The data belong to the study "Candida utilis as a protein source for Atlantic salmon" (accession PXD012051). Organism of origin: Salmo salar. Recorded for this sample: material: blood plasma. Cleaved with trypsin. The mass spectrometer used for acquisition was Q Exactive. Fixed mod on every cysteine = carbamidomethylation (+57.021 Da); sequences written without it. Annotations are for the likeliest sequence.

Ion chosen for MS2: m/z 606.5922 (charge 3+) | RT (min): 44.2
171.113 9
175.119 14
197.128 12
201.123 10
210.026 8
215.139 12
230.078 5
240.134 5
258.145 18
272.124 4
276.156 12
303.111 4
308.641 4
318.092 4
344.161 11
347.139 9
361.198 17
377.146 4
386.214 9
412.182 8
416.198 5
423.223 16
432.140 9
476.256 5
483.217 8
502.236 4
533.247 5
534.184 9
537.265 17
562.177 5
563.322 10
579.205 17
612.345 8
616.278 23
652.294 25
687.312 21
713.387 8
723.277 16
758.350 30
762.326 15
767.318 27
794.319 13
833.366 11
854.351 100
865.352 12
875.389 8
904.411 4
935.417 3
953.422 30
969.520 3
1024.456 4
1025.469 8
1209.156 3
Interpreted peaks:
y2 +EK: 276.156
y3 +F: 423.223
y4 +N: 537.265
y5 +D: 652.294
y6 +D: 767.318
y7 +S: 854.351
y8 +V: 953.422
y9 +A: 1024.456
b6: 723.277
b7 +A: 794.319
b8 +A: 865.352
y2-H2O: 258.145
y8-H2O: 935.417
internal AV: 171.113
internal DN: 230.078
internal AAE: 272.124
internal CAA: 303.111
internal SDD: 318.092
internal DNF: 377.146
Rank 1: KM[+31.9898]CAAEAAVSDDNFEK - 85%
Formula: C73H116N20O30S2; Theoretical neutral mass: 1816.7608 Da; Error: -3.3 ppm; Share of listed intensity explained: 49%; Backbone bonds with an ion: 9 of 15; Measured neutral mass: 1816.755 Da; Residues the ladder does not order: K1-E6, E15-K16